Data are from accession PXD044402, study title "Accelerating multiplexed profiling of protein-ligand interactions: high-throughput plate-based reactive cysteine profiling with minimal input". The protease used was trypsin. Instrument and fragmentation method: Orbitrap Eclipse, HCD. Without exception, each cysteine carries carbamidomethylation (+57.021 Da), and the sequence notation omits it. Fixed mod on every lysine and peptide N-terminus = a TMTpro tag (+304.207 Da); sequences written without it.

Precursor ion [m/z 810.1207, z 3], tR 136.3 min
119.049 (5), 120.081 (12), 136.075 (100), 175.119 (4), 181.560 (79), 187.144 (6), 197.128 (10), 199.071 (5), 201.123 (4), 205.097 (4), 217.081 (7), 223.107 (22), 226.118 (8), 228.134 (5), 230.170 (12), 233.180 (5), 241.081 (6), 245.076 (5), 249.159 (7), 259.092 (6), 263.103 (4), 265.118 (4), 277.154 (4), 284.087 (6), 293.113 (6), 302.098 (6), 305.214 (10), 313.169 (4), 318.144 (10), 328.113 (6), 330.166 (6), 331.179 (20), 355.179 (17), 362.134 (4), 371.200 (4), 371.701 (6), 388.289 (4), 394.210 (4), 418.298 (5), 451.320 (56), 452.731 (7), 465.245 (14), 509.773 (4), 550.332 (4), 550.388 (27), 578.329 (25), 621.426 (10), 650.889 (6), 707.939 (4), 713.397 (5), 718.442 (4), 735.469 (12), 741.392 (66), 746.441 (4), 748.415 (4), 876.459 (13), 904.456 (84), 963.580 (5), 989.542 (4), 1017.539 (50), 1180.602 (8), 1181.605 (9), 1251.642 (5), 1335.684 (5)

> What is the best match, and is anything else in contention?
CLYYLYATLDLNAVK 0.99

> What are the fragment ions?
Imm-Y = 136.08, b4 = 904.46, b3 = 741.39, y1 = 451.32, b5 = 1017.54, y2 = 550.39, b2 = 578.33, b1 = 465.25, a4 = 876.46, y4 = 735.47, cleaved tag = 305.21, y3 = 621.43, b6 isotope = 1181.61, b6 = 1180.60, internal-LY-CO = 249.16, internal-TLD = 330.17, b7 = 1251.64, internal-LN = 228.13, y6 = 963.58, a3 = 713.40, y4-NH3 = 718.44, a5 = 989.54, a2 = 550.33, internal-LY = 277.15

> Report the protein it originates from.
Sister chromatid cohesion protein PDS5 homolog B (PDS5B, Q9NTI5), residues 476 to 490.